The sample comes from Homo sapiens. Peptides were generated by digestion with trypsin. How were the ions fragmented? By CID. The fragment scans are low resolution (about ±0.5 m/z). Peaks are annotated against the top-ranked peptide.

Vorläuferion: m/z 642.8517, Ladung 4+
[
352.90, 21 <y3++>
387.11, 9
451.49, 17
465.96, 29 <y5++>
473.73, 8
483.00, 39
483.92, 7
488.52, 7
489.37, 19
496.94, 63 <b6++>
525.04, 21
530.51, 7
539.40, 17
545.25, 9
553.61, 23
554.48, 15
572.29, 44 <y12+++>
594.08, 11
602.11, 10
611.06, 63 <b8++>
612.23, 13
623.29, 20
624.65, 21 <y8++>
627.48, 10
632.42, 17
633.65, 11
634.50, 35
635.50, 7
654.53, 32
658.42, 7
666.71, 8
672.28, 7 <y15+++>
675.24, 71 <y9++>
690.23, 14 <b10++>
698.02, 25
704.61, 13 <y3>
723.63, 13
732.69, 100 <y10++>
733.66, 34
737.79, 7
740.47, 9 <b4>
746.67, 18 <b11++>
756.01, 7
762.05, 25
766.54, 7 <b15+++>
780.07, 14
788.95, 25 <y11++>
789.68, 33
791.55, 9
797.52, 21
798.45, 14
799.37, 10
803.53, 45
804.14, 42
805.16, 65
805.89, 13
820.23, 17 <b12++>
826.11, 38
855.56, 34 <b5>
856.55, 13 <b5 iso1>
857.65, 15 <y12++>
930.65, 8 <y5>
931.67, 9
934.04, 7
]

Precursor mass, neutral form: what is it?
That works out to 2567.378 Da: (m/z − 1.00728) × 4.

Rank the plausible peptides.
[TMTpro]-SYGQDHLDTGLFPEK[TMTpro]PR
Confidence: secure, 99%